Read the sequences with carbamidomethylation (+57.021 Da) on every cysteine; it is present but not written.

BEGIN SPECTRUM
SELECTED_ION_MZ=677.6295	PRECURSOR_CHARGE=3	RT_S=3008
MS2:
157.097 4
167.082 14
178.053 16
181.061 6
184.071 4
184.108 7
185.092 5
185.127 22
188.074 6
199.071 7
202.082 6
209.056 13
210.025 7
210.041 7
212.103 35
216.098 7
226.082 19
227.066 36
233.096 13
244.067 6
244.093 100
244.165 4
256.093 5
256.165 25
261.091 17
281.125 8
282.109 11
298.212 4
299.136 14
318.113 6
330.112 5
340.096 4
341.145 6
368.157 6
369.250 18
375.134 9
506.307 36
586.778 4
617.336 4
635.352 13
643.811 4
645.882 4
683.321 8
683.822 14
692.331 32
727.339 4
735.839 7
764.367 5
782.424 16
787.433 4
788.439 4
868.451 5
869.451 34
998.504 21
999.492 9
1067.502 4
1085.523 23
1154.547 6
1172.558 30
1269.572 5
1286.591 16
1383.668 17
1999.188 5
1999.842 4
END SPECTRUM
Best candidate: DQMEGSPNSSESFEHIAR(+10), 99%
Modifications: a heavy SILAC label on R18
Chemical formula: C76[13C]6H125N21[15N]4O33S
Error: -0.4 ppm
Intensity explained: 82%
Protein match: Protein PRRC2C (PRRC2C, Q9Y520)
Position in protein: 774-791
Protein's organism: Homo sapiens
Observed mass: 2029.867 Da
Order taken from the database: D1-Q2
Identified fragments:
157.10	SP-CO internal
167.08	SP-H2O internal
184.07	NS-H2O internal
184.11	PN-CO internal
185.09	SP internal
185.13	y1
202.08	NS internal
212.10	PN internal
216.10	a2
226.08	b2-H2O
227.07	b2-NH3
233.10	ME-CO internal
244.09	b2
256.17	y2
261.09	ME internal
281.13	SPN-H2O internal
299.14	SPN internal
318.11	MEG internal
369.25	y3
375.13	b3
506.31	y4
586.78	y10++
617.34	y5-H2O
635.35	y5
643.81	y11++
683.32	y12-H2O++
683.82	y12-NH3++
692.33	y12++
727.34	y13-NH3++
735.84	y13++
764.37	y14++
782.42	y6
869.45	y7
998.50	y8
1067.50	y9-H2O
1085.52	y9
1154.55	y10-H2O
1172.56	y10
1269.57	y11-NH3
1286.59	y11
1383.67	y12

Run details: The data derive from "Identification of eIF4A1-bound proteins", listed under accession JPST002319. Sample species: Homo sapiens. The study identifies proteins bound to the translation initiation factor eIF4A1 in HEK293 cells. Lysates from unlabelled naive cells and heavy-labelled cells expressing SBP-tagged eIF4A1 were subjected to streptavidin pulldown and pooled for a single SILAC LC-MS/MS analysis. Conditions of this sample: strain: HEK293; material: cells; extract: streptavidin pulldown; silac mix: light naive cells vs heavy SBP-tagged eIF4A1-expressing cells. Peptides were generated by digestion with trypsin. These spectra were measured on Q Exactive.